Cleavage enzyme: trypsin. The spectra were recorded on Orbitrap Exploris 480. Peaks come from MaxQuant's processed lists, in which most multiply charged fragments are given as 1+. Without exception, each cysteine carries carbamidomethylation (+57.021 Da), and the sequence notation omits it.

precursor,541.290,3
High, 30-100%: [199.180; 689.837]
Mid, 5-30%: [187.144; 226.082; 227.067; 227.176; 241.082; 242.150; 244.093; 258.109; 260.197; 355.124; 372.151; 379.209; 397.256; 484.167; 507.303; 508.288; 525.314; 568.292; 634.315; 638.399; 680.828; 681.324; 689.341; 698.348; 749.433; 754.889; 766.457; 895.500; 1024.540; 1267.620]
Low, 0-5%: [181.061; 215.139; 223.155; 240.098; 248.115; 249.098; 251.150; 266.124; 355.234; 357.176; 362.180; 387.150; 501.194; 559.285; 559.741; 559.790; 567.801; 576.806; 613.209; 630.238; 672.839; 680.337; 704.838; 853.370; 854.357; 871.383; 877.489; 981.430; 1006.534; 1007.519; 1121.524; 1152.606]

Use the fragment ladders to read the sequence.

With a charge of 3+, the precursor at m/z 541.290 amounts to 1620.848 Da as a neutral molecule.

y ladder from the C-terminus, baseline water + proton = 19.018:
y2 260.197: +241.179 = a gap consistent with K + L/I
y3 397.256: +137.059 = H
y4 525.314: +128.058 = Q
y5 638.399: +113.085 = L/I
y6 766.457: +128.058 = Q
y7 895.500: +129.043 = E
y8 1024.540: +129.040 = tentatively E
y9 1152.606: +128.066 = Q
y10 1267.620: +115.014 = D
The gap from the last y ion to the whole peptide (MH+) is 354.24, which corresponds to a stretch of undetermined residues

b ladder, read from the N-terminal end, beginning with a proton (1.007):
b2 227.176: +226.169 = tentatively L/I + L/I
b3 355.234: +128.058 = Q

That gives [226.169]QDQ[129.040]EQLQH[241.179]; these steps do not settle the rest. Read L as L or I.

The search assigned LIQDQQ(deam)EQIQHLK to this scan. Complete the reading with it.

LI accounts for the 226.169 gap (calc. 226.168).
Q(deam) accounts for the 129.040 gap (calc. 129.043).
LK accounts for the 241.179 gap (calc. 241.179).
The peptide's calculated mass is 1620.847 Da.

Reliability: 95%
Ion assignments: 199.18 (a2) | 223.16 (int(HL-CO)) | 227.18 (b2) | 242.15 (int(IQ)) | 244.09 (int(QD)) | 251.15 (int(HL)) | 258.11 (int(QQ(deam))) | 260.20 (y2) | 266.12 (int(QH)) | 355.23 (b3) | 357.18 (int(IQD)) | 372.15 (int(QDQ)) | 379.21 (int(IQH)) | 387.15 (int(QQ(deam)E)) | 397.26 (y3) | 501.19 (int(QDQQ(deam))) | 507.30 (y4-H2O) | 508.29 (y4-NH3) | 525.31 (y4) | 567.80 (y9-H2O(2+)) | 568.29 (y9-NH3(2+)) | 576.81 (y9(2+)) | 634.32 (y10(2+)) | 638.40 (y5) | 689.34 (y11-H2O(2+)) | 689.84 (y11-NH3(2+)) | 698.35 (y11(2+)) | 749.43 (y6-NH3) | 754.89 (y12(2+)) | 766.46 (y6) | 877.49 (y7-H2O) | 895.50 (y7) | 1006.53 (y8-H2O) | 1007.52 (y8-NH3) | 1024.54 (y8) | 1152.61 (y9) | 1267.62 (y10)